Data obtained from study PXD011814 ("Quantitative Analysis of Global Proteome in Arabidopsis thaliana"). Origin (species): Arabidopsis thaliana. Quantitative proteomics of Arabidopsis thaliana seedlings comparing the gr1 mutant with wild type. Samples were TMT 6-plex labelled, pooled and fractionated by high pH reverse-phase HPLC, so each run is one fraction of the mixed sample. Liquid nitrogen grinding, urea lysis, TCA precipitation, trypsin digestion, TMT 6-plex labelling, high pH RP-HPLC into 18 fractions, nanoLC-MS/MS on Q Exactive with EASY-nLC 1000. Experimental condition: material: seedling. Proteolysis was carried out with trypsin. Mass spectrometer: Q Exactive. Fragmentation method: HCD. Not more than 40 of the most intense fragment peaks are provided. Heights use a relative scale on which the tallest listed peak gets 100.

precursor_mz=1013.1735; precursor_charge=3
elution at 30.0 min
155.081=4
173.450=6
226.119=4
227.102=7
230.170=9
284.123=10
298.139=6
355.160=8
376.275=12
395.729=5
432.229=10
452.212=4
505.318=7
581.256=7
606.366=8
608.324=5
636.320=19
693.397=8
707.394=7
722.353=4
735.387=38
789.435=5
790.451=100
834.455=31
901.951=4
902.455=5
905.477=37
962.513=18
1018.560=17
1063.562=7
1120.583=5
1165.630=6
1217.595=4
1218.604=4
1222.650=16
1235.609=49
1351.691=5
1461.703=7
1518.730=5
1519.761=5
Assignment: [TMT6plex]-SDGFVVQTGDPEGPAEGFIDPSTEK[TMT6plex] - high, 99%
Modifications: a TMT 6/10/11-plex tag on the N-terminus and a TMT 6/10/11-plex tag on K25; Molecular formula: C128[13C]8H207N29[15N]2O47; Calculated monoisotopic mass: 3036.4970 Da; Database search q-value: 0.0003; Measured neutral mass: 3036.499 Da; Stretches of unproven order: S1-D2, G3-F4, P11-E12, P14-A15
Ions assigned: 376.275 [y1], 505.318 [y2], 606.366 [y3], 693.397 [y4], 790.451 [y5], 395.729 [y5(2+)], 905.477 [y6], 1018.560 [y7], 1165.630 [y8], 1222.650 [y9], 1351.691 [y10], 901.951 [y15(2+)], 432.229 [b2], 636.320 [b4], 735.387 [b5], 834.455 [b6], 962.513 [b7], 1063.562 [b8], 1120.583 [b9], 1235.609 [b10], 1461.703 [b12], 1518.730 [b13], 1217.595 [b10-H2O], 608.324 [a4], 707.394 [a5], 155.081 [GP internal], 226.119 [GPA internal], 227.102 [PE internal], 284.123 [PEG internal], 298.139 [PAE internal], 355.160 [EGPA internal], 452.212 [PEGPA internal], 581.256 [PEGPAE internal], 230.170 [tag ion], 902.455 [y15(2+) isotope], 1218.604 [b10-H2O isotope]